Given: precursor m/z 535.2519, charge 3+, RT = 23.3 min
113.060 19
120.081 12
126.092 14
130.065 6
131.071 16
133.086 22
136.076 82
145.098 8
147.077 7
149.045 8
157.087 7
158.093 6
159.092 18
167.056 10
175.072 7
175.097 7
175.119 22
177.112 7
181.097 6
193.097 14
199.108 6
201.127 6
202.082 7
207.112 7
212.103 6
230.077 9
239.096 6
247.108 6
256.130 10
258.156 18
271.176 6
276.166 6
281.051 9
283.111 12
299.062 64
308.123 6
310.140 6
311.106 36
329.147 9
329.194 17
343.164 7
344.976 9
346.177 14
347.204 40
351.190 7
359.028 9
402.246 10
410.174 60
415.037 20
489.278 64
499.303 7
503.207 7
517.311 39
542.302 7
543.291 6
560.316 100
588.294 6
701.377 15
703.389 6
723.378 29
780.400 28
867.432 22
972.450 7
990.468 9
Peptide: M[Oxidation]YVPTESGYASNLR (confident)
Modified residues: oxidation on M1; Formula: C69H106N18O24S; Precursor mass error: -0.6 ppm; Intensity explained: 49%; Bonds covered: 9 of 13; From protein: Larval serum protein 2 (Lsp2, Q24388); Protein positions: 287-300; Protein's organism: Drosophila melanogaster; Observed mass: 1602.734 Da
Fragment annotation: 136.076 -> immonium Y; 158.093 -> y1-NH3; 175.119 -> y1; 181.097 -> internal PT-H2O; 199.108 -> internal PT; 202.082 -> internal SN; 247.108 -> b2-CH4SO; 271.176 -> y2-NH3; 283.111 -> a2; 308.123 -> internal SGY; 311.106 -> b2; 346.177 -> b3-CH4SO; 402.246 -> y3; 410.174 -> b3; 489.278 -> y4; 542.302 -> y5-H2O; 543.291 -> y5-NH3; 560.316 -> y5; 723.378 -> y6; 780.400 -> y7; 867.432 -> y8

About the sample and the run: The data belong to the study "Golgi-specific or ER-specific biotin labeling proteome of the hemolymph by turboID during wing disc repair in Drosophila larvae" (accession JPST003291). Sample: Drosophila melanogaster. Larval hemolymph was collected; biotinylated proteins were captured on NeutrAvidin beads, trypsin-digested and desalted on SDB tips. Peptides ran on EASY-nLC 1200 with a C18 nano column and Q Exactive in data-dependent mode, with label-free quantification. Conditions of this sample: material: larval hemolymph; genotype: fat body Mgat2-V5-TurboID (Golgi-targeted); treatment: wing disc ablation. The peptides result from digestion with trypsin. Fragment spectra were generated by HCD and measured on Q Exactive.